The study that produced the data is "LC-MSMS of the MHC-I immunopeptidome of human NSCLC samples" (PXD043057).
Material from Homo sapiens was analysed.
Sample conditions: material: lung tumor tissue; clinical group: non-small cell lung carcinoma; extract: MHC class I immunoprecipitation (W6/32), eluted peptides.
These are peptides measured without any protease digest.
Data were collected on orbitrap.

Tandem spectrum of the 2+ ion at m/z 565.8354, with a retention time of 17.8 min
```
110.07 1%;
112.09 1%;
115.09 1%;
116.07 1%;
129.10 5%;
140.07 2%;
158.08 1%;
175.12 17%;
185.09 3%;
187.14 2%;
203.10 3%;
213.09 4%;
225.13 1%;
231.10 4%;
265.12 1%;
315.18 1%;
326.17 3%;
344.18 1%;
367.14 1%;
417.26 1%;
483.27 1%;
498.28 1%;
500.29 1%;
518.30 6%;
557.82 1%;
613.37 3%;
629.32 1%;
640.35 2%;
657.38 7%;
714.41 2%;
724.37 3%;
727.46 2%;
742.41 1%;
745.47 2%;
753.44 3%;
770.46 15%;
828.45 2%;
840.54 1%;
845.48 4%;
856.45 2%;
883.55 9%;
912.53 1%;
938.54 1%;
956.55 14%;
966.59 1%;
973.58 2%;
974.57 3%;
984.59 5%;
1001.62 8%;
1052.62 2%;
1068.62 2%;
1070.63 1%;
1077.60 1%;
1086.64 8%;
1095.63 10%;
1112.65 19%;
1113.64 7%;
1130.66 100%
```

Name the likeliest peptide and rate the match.
ETILRTNKR (prob. 0.99)

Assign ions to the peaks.
ion	m/z
R-NH3 immonium	112.09
y(1)	175.12
a(2)	203.10
b(2)-H2O	213.09
b(2)	231.10
b(3)-H2O	326.17
b(3)	344.18
y(3)	417.26
y(4)-H2O	500.29
y(4)	518.30
b(5)	613.37
y(5)-NH3	657.38
b(6)	714.41
y(6)-NH3	770.46
b(7)	828.45
y(7)-NH3	883.55
b(8)-H2O	938.54
b(8)	956.55
y(8)-NH3	984.59
y(8)	1001.62
precursor	1130.66

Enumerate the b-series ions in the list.
b2, b3, b5, b6, b7 and b8.

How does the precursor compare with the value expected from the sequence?
Computed m/z 565.8357, giving -0.4 ppm error.

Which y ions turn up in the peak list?
y1, y3, y4 and y8.